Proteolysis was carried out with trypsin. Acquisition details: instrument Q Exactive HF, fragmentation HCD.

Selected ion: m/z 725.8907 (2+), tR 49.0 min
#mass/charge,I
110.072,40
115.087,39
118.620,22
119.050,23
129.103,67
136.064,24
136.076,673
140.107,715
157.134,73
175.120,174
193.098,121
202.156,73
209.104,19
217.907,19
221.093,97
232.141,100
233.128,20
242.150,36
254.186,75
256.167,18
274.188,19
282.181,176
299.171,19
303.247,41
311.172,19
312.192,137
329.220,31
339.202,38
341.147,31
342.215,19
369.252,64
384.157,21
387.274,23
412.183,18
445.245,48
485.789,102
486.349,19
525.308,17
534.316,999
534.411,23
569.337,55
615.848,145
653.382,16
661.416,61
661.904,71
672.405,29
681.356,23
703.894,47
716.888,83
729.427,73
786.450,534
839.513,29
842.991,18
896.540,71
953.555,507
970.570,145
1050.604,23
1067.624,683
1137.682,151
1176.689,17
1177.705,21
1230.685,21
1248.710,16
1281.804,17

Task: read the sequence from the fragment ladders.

The precursor's neutral mass is 1449.767 Da, given m/z 725.8907 and charge 2+.

y series (read from the C-terminus; start 19.018, water plus a proton):
y1 175.120: +156.102 = R
y2 274.188: +99.068 = V
y3 387.274: +113.086 = L/I
y? 672.405: +285.131 = maybe E + R, or V + W; order not shown
y? 729.427: +57.022 = G
y? 786.450: +57.023 = G
y? 970.570: +184.120 = maybe A + L/I; order not shown
y? 1067.624: +97.054 = P
y? 1230.685: +163.061 = Y
Step from the last y ion to MH+: 220.09 = maybe G + Y; order not shown

In the b series, reading runs from the N-terminus and begins at a proton (1.007):
b2 221.093: +220.086 = maybe G + Y; order not shown
b3 384.157: +163.064 = Y

So far the sequence reads <gap 220.086>YP<gap 184.120>GG<gap 285.131>LVR, with masses in place of the unread parts. L is written for L/I.

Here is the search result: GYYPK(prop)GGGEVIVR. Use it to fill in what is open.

The gap of 220.086 is GY, calculated 220.085.
The gap of 184.120 is K(prop), calculated 184.121.
The gap of 285.131 is GEV, calculated 285.132.
Total: 1449.762 Da calculated, 1449.767 Da from the precursor.

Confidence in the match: 90%
Fragment assignments:
- y1, 175.120
- y2, 274.188
- y3, 387.274
- y6, 672.405
- y7, 729.427
- y8, 786.450
- y9, 970.570
- y9^2+, 485.789
- y10, 1067.624
- y10^2+, 534.316
- y11, 1230.685
- y11^2+, 615.848
- b2, 221.093
- b3, 384.157
- y10-17, 1050.604
- y10-18^2+, 525.308
- a2, 193.098
- parent-18^2+, 716.888
- internal K(prop)G, 242.150
- internal PK(prop)-28, 254.186
- internal PK(prop), 282.181
- internal K(prop)GG, 299.171
- internal PK(prop)G, 339.202
- internal YPK(prop), 445.245
- imm(Y), 136.076